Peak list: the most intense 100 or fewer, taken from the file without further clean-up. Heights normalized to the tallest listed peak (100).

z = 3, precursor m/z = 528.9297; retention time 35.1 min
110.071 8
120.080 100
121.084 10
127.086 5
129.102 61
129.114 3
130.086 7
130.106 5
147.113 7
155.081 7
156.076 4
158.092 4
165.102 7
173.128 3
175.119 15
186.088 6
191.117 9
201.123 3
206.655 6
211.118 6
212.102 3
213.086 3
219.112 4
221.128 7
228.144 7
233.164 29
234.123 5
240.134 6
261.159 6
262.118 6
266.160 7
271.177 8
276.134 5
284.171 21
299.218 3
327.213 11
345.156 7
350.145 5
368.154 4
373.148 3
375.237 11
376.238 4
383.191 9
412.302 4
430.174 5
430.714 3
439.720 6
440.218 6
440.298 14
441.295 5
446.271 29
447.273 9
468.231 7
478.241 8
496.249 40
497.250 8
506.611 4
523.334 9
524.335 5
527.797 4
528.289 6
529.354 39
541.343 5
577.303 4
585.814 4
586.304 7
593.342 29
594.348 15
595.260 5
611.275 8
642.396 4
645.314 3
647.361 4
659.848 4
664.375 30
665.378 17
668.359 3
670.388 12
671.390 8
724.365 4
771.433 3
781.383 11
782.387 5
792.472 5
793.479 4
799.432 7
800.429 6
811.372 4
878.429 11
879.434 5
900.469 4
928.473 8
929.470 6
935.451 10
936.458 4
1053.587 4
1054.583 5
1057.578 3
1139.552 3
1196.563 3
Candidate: IFQGGFGPGLDPDHK
Assignment confidence: 99%
Calculated mass: 1583.7732 Da
Matched intensity: 45%
Peak assignments:
mz,ion
110.071,immonium H
120.080,immonium F
121.084,immonium F 13C
129.102,y1-H2O
130.086,y1-NH3
130.106,y1-H2O 13C
147.113,y1
212.102,internal GPG
233.164,a2
261.159,b2
262.118,internal GGF
266.160,y2-H2O
284.171,y2
350.145,internal PDH
383.191,internal PGLD
430.714,y8-H2O++
439.720,y8++
440.218,y8++ 13C
468.231,y9++
478.241,y4-H2O
496.249,y4
497.250,y4 13C
611.275,y5
724.365,y6
781.383,y7
782.387,y7 13C
878.429,y8
879.434,y8 13C
935.451,y9
936.458,y9 13C
1139.552,y11
1196.563,y12

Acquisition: The digest was prepared with trypsin. Precursors were fragmented using HCD; instrument: Orbitrap Exploris 480.